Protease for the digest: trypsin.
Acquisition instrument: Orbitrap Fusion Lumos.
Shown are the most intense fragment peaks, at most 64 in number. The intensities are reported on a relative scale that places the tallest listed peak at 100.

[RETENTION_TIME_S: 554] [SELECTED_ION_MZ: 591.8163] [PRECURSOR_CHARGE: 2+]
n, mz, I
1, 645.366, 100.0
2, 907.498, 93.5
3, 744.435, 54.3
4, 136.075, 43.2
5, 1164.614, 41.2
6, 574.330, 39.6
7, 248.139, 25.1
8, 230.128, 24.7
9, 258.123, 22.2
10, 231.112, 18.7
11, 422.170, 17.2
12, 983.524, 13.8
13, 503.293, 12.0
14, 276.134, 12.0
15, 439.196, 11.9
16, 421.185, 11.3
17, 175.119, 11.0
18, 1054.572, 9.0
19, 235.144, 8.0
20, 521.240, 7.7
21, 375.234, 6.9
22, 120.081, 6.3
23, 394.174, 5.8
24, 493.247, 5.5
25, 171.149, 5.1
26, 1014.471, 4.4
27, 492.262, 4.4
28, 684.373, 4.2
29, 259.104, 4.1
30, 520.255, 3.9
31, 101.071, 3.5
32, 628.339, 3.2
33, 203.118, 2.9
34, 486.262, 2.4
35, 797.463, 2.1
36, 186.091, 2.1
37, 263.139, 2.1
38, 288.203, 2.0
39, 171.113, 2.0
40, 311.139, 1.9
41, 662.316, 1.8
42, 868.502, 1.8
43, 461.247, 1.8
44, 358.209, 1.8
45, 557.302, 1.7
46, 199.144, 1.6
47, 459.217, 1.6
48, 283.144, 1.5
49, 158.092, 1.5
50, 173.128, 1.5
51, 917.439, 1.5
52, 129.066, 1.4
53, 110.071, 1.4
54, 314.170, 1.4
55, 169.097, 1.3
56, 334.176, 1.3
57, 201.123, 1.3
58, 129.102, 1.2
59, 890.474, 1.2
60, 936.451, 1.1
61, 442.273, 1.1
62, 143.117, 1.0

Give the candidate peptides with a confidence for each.
QFYVAAQSIR
Reliability: secure

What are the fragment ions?
a1 101.07
imm F 120.08
imm Y 136.08
internal-VA-CO 143.12
y1-NH3 158.09
internal-VA 171.11
internal-SI-CO 173.13
y1 175.12
internal-SI 201.12
internal-YV-CO 235.14
a2 248.14
b2-H2O 258.12
internal-YV 263.14
b2 276.13
internal-FY-CO 283.14
y2 288.20
internal-FY 311.14
internal-YVA 334.18
y3-NH3 358.21
y3 375.23
b3-H2O 421.19
b3-NH3 422.17
b3 439.20
y4-NH3 486.26
y4 503.29
b4-H2O 520.26
b4-NH3 521.24
y5-NH3 557.30
y5 574.33
y6-NH3 628.34
y6 645.37
y7 744.44
y8-NH3 890.47
y8 907.50
y9 1054.57